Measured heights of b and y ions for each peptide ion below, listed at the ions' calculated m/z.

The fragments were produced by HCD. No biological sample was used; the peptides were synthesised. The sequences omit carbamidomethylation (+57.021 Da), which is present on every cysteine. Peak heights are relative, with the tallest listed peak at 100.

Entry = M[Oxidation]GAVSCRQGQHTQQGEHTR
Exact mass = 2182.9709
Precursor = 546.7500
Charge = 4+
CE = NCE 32
m/z 175.119 (I=5) (y1)
m/z 205.064 (I=22) (b2)
m/z 207.116 (I=3) (y3^2)
m/z 276.101 (I=20) (b3)
m/z 276.167 (I=6) (y2)
m/z 364.178 (I=1) (y6^2)
m/z 365.176 (I=1) (y9^3)
m/z 375.170 (I=1) (b4)
m/z 407.862 (I=1) (y10^3)
m/z 413.226 (I=12) (y3)
m/z 428.207 (I=4) (y7^2)
m/z 478.731 (I=17) (y8^2)
m/z 542.268 (I=9) (y4)
m/z 546.240 (I=1) (b10^2)
m/z 547.260 (I=20) (y9^2)
m/z 574.933 (I=12) (y14^3)
m/z 591.258 (I=1) (b16^3)
m/z 599.290 (I=29) (y5)
m/z 603.943 (I=90) (y15^3)
m/z 636.966 (I=88) (y16^3)
m/z 639.800 (I=4) (y11^2)
m/z 660.645 (I=43) (y17^3)
m/z 665.293 (I=2) (b12^2)
m/z 679.652 (I=100) (y18^3)
m/z 703.830 (I=2) (y12^2)
m/z 727.348 (I=32) (y6)
m/z 855.407 (I=17) (y7)
m/z 905.411 (I=8) (y15^2)
m/z 954.946 (I=1) (y16^2)
m/z 956.454 (I=11) (y8)
m/z 1091.472 (I=1) (b10)

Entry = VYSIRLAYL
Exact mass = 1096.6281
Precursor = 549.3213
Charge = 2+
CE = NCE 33
m/z 132.102 (I=8) (y1)
m/z 263.139 (I=9) (b2)
m/z 295.165 (I=10) (y2)
m/z 310.182 (I=1) (b5^2)
m/z 350.171 (I=2) (b3)
m/z 366.724 (I=1) (b6^2)
m/z 402.242 (I=1) (b7^2)
m/z 479.286 (I=1) (y4)
m/z 619.356 (I=4) (b5)
m/z 635.388 (I=6) (y5)
m/z 732.440 (I=3) (b6)
m/z 748.472 (I=7) (y6)
m/z 803.477 (I=19) (b7)
m/z 835.504 (I=100) (y7)
m/z 966.541 (I=9) (b8)
m/z 998.567 (I=27) (y8)

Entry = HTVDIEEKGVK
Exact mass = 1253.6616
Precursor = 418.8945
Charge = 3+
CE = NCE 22
m/z 147.113 (I=15) (y1)
m/z 216.152 (I=3) (y4^2)
m/z 227.108 (I=1) (b4^2)
m/z 239.114 (I=12) (b2)
m/z 280.674 (I=22) (y5^2)
m/z 303.203 (I=11) (y3)
m/z 338.182 (I=2) (b3)
m/z 345.195 (I=6) (y6^2)
m/z 348.172 (I=2) (b6^2)
m/z 401.737 (I=100) (y7^2)
m/z 431.298 (I=9) (y4)
m/z 453.209 (I=79) (b4)
m/z 459.251 (I=3) (y8^2)
m/z 476.740 (I=2) (b8^2)
m/z 505.251 (I=9) (b9^2)
m/z 508.785 (I=15) (y9^2)
m/z 554.785 (I=20) (b10^2)
m/z 559.309 (I=28) (y10^2)
m/z 560.340 (I=27) (y5)
m/z 566.293 (I=31) (b5)
m/z 689.383 (I=18) (y6)
m/z 695.336 (I=15) (b6)
m/z 802.467 (I=2) (y7)
m/z 824.378 (I=6) (b7)
m/z 917.494 (I=5) (y8)
m/z 1009.495 (I=1) (b9)

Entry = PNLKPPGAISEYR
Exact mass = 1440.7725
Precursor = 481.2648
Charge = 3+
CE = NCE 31
m/z 175.119 (I=8) (y1)
m/z 212.103 (I=26) (b2)
m/z 275.671 (I=9) (b5^2)
m/z 277.632 (I=4) (y4^2)
m/z 325.187 (I=12) (b3)
m/z 334.174 (I=4) (y5^2)
m/z 338.182 (I=30) (y2)
m/z 352.708 (I=7) (b7^2)
m/z 388.227 (I=17) (b8^2)
m/z 446.730 (I=13) (y8^2)
m/z 453.282 (I=6) (b4)
m/z 467.225 (I=14) (y3)
m/z 495.256 (I=100) (y9^2)
m/z 554.257 (I=85) (y4)
m/z 559.304 (I=19) (y10^2)
m/z 615.846 (I=6) (y11^2)
m/z 634.338 (I=7) (b12^2)
m/z 667.341 (I=22) (y5)
m/z 672.867 (I=20) (y12^2)
m/z 738.378 (I=8) (y6)
m/z 775.446 (I=24) (b8)
m/z 795.400 (I=14) (y7)
m/z 892.452 (I=17) (y8)
m/z 989.505 (I=63) (y9)

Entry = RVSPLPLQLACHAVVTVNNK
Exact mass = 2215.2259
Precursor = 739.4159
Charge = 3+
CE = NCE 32
m/z 147.113 (I=22) (y1)
m/z 261.156 (I=31) (y2)
m/z 325.703 (I=22) (b6^2)
m/z 343.209 (I=4) (b3)
m/z 375.199 (I=33) (y3)
m/z 382.245 (I=16) (b7^2)
m/z 446.274 (I=21) (b8^2)
m/z 474.267 (I=10) (y4)
m/z 491.277 (I=17) (y9^2)
m/z 502.816 (I=24) (b9^2)
m/z 538.335 (I=10) (b10^2)
m/z 553.346 (I=87) (b5)
m/z 571.293 (I=9) (y10^2)
m/z 575.315 (I=29) (y5)
m/z 606.811 (I=4) (y11^2)
m/z 674.383 (I=21) (y6)
m/z 686.880 (I=45) (b12^2)
m/z 722.398 (I=100) (b13^2)
m/z 763.482 (I=29) (b7)
m/z 771.932 (I=84) (b14^2)
m/z 773.452 (I=38) (y7)
m/z 821.466 (I=39) (b15^2)
m/z 832.451 (I=4) (y15^2)
m/z 844.489 (I=32) (y8)
m/z 871.990 (I=17) (b16^2)
m/z 891.541 (I=43) (b8)
m/z 921.525 (I=4) (b17^2)
m/z 978.546 (I=12) (b18^2)
m/z 981.548 (I=17) (y9)
m/z 1004.625 (I=11) (b9)
m/z 1075.662 (I=25) (b10)
m/z 1141.578 (I=12) (y10)
m/z 1212.615 (I=11) (y11)
m/z 1235.693 (I=28) (b11)

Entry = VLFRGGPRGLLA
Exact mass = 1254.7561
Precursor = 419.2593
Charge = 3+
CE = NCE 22
m/z 203.139 (I=3) (y2)
m/z 213.160 (I=5) (b2)
m/z 258.668 (I=1) (b4^2)
m/z 313.703 (I=1) (y6^2)
m/z 315.690 (I=1) (b6^2)
m/z 442.267 (I=1) (b8^2)
m/z 448.775 (I=1) (y9^2)
m/z 470.777 (I=1) (b9^2)
m/z 516.329 (I=1) (b4)
m/z 522.309 (I=76) (y10^2)
m/z 527.319 (I=81) (b10^2)
m/z 529.346 (I=1) (y5)
m/z 578.851 (I=44) (y11^2)
m/z 583.861 (I=100) (b11^2)
m/z 626.398 (I=1) (y6)
m/z 630.372 (I=1) (b6)
m/z 740.441 (I=1) (y8)

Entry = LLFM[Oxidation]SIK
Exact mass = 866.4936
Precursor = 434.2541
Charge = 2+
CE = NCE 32
m/z 147.113 (I=9) (y1)
m/z 227.175 (I=18) (b2)
m/z 260.197 (I=6) (y2)
m/z 321.170 (I=4) (y5^2)
m/z 347.229 (I=21) (y3)
m/z 374.244 (I=1) (b3)
m/z 377.712 (I=2) (y6^2)
m/z 494.264 (I=15) (y4)
m/z 608.311 (I=1) (b5)
m/z 641.333 (I=100) (y5)
m/z 754.417 (I=36) (y6)

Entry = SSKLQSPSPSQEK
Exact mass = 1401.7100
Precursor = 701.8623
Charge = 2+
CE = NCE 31
m/z 147.113 (I=10) (y1)
m/z 175.071 (I=3) (b2)
m/z 276.155 (I=8) (y2)
m/z 303.166 (I=23) (b3)
m/z 404.214 (I=4) (y3)
m/z 416.250 (I=52) (b4)
m/z 491.246 (I=5) (y4)
m/z 544.309 (I=31) (b5)
m/z 564.288 (I=1) (b11^2)
m/z 588.299 (I=40) (y5)
m/z 614.830 (I=42) (y11^2)
m/z 628.810 (I=2) (b12^2)
m/z 631.341 (I=26) (b6)
m/z 658.346 (I=8) (y12^2)
m/z 675.331 (I=13) (y6)
m/z 728.394 (I=3) (b7)
m/z 772.384 (I=90) (y7)
m/z 815.426 (I=9) (b8)
m/z 859.416 (I=100) (y8)
m/z 987.474 (I=48) (y9)
m/z 999.511 (I=3) (b10)
m/z 1100.558 (I=51) (y10)
m/z 1127.569 (I=5) (b11)
m/z 1228.653 (I=3) (y11)
m/z 1256.612 (I=6) (b12)

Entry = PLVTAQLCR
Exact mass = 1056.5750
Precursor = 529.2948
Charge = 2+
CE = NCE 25
m/z 175.119 (I=3) (y1)
m/z 211.144 (I=73) (b2)
m/z 310.213 (I=34) (b3)
m/z 335.150 (I=6) (y2)
m/z 374.692 (I=1) (y6^2)
m/z 411.260 (I=9) (b4)
m/z 424.226 (I=4) (y7^2)
m/z 448.234 (I=7) (y3)
m/z 480.768 (I=1) (y8^2)
m/z 482.297 (I=4) (b5)
m/z 576.292 (I=18) (y4)
m/z 610.356 (I=4) (b6)
m/z 647.329 (I=26) (y5)
m/z 723.440 (I=2) (b7)
m/z 748.377 (I=85) (y6)
m/z 847.445 (I=100) (y7)
m/z 883.471 (I=1) (b8)
m/z 960.530 (I=18) (y8)

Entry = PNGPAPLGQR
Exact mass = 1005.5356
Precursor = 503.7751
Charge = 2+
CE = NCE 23
m/z 175.119 (I=12) (y1)
m/z 212.103 (I=97) (b2)
m/z 269.124 (I=41) (b3)
m/z 285.672 (I=5) (y5^2)
m/z 360.199 (I=16) (y3)
m/z 369.716 (I=22) (y7^2)
m/z 398.227 (I=21) (y8^2)
m/z 437.214 (I=26) (b5)
m/z 455.249 (I=25) (y9^2)
m/z 473.283 (I=6) (y4)
m/z 570.336 (I=83) (y5)
m/z 641.373 (I=9) (y6)
m/z 738.426 (I=45) (y7)
m/z 795.447 (I=100) (y8)
m/z 909.490 (I=30) (y9)

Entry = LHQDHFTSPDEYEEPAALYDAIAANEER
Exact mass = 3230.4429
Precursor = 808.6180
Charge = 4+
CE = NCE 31
m/z 175.119 (I=9) (y1)
m/z 251.150 (I=9) (b2)
m/z 304.162 (I=11) (y2)
m/z 345.164 (I=1) (y6^2)
m/z 379.209 (I=1) (b3)
m/z 401.706 (I=3) (y7^2)
m/z 433.204 (I=5) (y3)
m/z 483.725 (I=1) (b8^2)
m/z 494.236 (I=2) (b4)
m/z 533.895 (I=1) (b13^3)
m/z 547.247 (I=24) (y4)
m/z 576.270 (I=1) (y10^2)
m/z 576.909 (I=4) (b14^3)
m/z 589.765 (I=4) (b10^2)
m/z 609.260 (I=4) (b15^3)
m/z 618.284 (I=60) (y5)
m/z 631.295 (I=15) (b5)
m/z 632.939 (I=2) (b16^3)
m/z 654.286 (I=18) (b11^2)
m/z 656.618 (I=3) (b17^3)
m/z 689.321 (I=100) (y6)
m/z 735.818 (I=14) (b12^2)
m/z 752.376 (I=2) (y14^2)
m/z 778.363 (I=5) (b6)
m/z 800.339 (I=20) (b13^2)
m/z 802.405 (I=37) (y7)
m/z 864.860 (I=50) (b14^2)
m/z 873.442 (I=23) (y8)
m/z 879.411 (I=5) (b7)
m/z 881.418 (I=1) (y16^2)
m/z 913.387 (I=5) (b15^2)
m/z 948.905 (I=22) (b16^2)
m/z 966.443 (I=7) (b8)
m/z 984.424 (I=34) (b17^2)
m/z 988.469 (I=30) (y9)
m/z 1027.471 (I=2) (y18^2)
m/z 1040.966 (I=14) (b18^2)
m/z 1122.498 (I=2) (b19^2)
m/z 1133.511 (I=2) (y20^2)
m/z 1151.533 (I=17) (y10)
m/z 1178.522 (I=2) (b10)
m/z 1180.011 (I=4) (b20^2)
m/z 1215.530 (I=6) (b21^2)
m/z 1264.617 (I=4) (y11)
m/z 1307.565 (I=5) (b11)
m/z 1307.590 (I=5) (b23^2)
m/z 1335.654 (I=2) (y12)
m/z 1470.628 (I=3) (b12)
m/z 1599.671 (I=3) (b13)
m/z 1728.714 (I=6) (b14)

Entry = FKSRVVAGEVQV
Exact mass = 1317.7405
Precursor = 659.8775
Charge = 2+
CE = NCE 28
m/z 118.086 (I=1) (y1)
m/z 246.145 (I=32) (y2)
m/z 276.171 (I=4) (b2)
m/z 345.213 (I=8) (y3)
m/z 363.203 (I=1) (b3)
m/z 394.742 (I=1) (b7^2)
m/z 423.253 (I=1) (b8^2)
m/z 478.780 (I=1) (y9^2)
m/z 487.775 (I=26) (b9^2)
m/z 519.304 (I=2) (b4)
m/z 531.277 (I=2) (y5)
m/z 537.309 (I=43) (b10^2)
m/z 586.343 (I=2) (y11^2)
m/z 601.338 (I=100) (b11^2)
m/z 602.314 (I=6) (y6)
m/z 701.383 (I=1) (y7)
m/z 717.441 (I=14) (b6)
m/z 788.478 (I=11) (b7)
m/z 845.499 (I=4) (b8)
m/z 956.552 (I=1) (y9)
m/z 974.542 (I=32) (b9)
m/z 1043.584 (I=6) (y10)
m/z 1073.610 (I=52) (b10)
m/z 1201.669 (I=2) (b11)